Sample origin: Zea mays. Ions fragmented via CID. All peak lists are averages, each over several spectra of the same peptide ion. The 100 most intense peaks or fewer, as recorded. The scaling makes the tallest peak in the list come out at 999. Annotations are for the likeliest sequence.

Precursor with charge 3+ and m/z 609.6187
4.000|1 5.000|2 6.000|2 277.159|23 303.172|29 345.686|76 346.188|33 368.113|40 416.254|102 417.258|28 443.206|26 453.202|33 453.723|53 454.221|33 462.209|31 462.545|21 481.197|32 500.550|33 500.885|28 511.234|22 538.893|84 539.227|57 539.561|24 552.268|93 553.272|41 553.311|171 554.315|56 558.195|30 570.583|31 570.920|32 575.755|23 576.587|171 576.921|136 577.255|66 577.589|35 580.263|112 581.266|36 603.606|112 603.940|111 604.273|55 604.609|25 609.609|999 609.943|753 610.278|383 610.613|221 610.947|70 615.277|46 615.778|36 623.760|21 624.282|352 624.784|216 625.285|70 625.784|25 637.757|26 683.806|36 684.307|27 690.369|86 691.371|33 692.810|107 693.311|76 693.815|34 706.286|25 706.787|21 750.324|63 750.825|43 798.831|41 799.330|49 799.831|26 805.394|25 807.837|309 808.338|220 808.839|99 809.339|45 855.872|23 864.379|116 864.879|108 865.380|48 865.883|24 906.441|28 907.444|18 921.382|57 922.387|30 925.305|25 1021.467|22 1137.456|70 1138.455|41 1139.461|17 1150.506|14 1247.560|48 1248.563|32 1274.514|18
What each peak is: y2 +QR 303.17, y3 +L 416.25, y4 +H 553.31, y4²⁺ 277.16, y5 +H 690.37, y5²⁺ 345.69, y6 +D 805.39, y7 +T 906.44, y7²⁺ 453.72, y8 +D 1021.47, y8²⁺ 511.23, y9 +E 1150.51, y9²⁺ 575.76, y10 +P 1247.56, y10²⁺ 624.28, y11²⁺ +H 692.81, y12²⁺ +D 750.32, y12³⁺ 500.55, y13²⁺ +D 807.84, y13³⁺ 538.89, y14²⁺ +L 864.38, y14³⁺ 576.59, b4 443.21, b5 +H 580.26, b8 +PED 921.38, b10 +TD 1137.46, b11 +H 1274.51, b11²⁺ 637.76, b12²⁺ +H 706.29, y10-H2O²⁺ 615.28, y11-H2O²⁺ 683.81, y13-H2O²⁺ 798.83, y13-NH3²⁺ 799.33, y14-NH3²⁺ 855.87, a5 552.27, p-H2O³⁺ 603.61, p³⁺ 609.61, int(DDH) 368.11, int(LDDH) 481.20, int(PEDTD) 558.20, y5²⁺ iso1 346.19, y3 iso1 417.26, y7²⁺ iso1 454.22, y12³⁺ iso1 500.89, y13³⁺ iso1 539.23, y13³⁺ iso2 539.56, a5 iso1 553.27, y4 iso1 554.32, y14³⁺ iso1 576.92, y14³⁺ iso2 577.26, y14³⁺ iso3 577.59, b5 iso1 581.27, p-H2O³⁺ iso1 603.94, p-H2O³⁺ iso2 604.27, p-H2O³⁺ iso3 604.61, p³⁺ iso1 609.94, p³⁺ iso2 610.28, p³⁺ iso3 610.61, y10-H2O²⁺ iso1 615.78, y10²⁺ iso1 624.78, y10²⁺ iso2 625.29, y10²⁺ iso3 625.78, y11-H2O²⁺ iso1 684.31, y5 iso1 691.37, y11²⁺ iso1 693.31, y11²⁺ iso2 693.82, b12²⁺ iso1 706.79, y12²⁺ iso1 750.83, y13-NH3²⁺ iso1 799.83, y13²⁺ iso1 808.34, y13²⁺ iso2 808.84, y13²⁺ iso3 809.34, y14²⁺ iso1 864.88, y14²⁺ iso2 865.38, y14²⁺ iso3 865.88, y7 iso1 907.44, b8 iso1 922.39, b10 iso1 1138.46, b10 iso2 1139.46, y10 iso1 1248.56
Possible identities: {"VLDDHPEDTDHHLQR": "99%"}
Mods: none; Theoretical neutral mass: 1825.8343 Da; Share of listed intensity explained: 96%; Bonds covered: 13 of 14